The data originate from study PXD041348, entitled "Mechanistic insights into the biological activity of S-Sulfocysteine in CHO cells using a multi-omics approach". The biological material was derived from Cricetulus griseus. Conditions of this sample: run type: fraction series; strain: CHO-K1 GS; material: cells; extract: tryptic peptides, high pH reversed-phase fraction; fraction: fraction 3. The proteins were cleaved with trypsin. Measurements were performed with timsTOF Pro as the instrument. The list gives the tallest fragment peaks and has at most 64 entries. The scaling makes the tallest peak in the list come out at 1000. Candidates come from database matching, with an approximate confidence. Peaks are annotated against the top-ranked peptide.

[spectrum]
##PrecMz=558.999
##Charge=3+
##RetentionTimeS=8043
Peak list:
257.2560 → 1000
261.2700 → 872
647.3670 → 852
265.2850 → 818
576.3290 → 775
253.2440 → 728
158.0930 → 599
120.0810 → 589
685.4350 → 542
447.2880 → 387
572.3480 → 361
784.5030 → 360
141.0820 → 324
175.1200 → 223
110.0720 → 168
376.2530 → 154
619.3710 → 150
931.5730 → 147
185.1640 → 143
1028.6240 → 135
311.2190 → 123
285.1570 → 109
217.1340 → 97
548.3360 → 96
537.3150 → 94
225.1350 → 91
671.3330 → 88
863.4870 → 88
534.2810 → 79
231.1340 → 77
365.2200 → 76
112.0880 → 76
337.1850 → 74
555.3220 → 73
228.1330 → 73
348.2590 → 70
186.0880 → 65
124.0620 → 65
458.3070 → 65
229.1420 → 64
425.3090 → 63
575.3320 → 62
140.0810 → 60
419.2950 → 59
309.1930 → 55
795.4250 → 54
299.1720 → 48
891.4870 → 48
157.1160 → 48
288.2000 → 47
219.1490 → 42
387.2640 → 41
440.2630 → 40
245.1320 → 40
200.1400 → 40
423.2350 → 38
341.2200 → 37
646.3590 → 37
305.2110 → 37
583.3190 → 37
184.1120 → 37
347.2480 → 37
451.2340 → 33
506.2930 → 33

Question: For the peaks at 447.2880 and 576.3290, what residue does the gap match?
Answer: Spacing 129.0410 -> glutamate (E), residue mass 129.0426.

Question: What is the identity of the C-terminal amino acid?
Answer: Arginine, symbol R.

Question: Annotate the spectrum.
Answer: b4 at 647.3670, b3 at 576.3290, y1-NH3 at 158.0930, immonium F at 120.0810, y6 at 685.4350, b2 at 447.2880, y5 at 572.3480, y7 at 784.5030, y1 at 175.1200, b1 at 376.2530, a4 at 619.3710, y8 at 931.5730, y9 at 1028.6240, NAV internal at 285.1570, a3 at 548.3360, a6 at 863.4870, immonium R-NH3 at 112.0880, y5-NH3 at 555.3220, IN internal at 228.1330, a1 at 348.2590, NA internal at 186.0880, y4 at 458.3070, a2 at 419.2950, INA internal at 299.1720, b6 at 891.4870, y2 at 288.2000, IN-CO internal at 200.1400

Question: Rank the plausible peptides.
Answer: {"(tmtpro)-AAEAPFVINAVIR": "99%"}

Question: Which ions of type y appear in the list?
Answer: y1, y2, y4, y5, y6, y7, y8 and y9.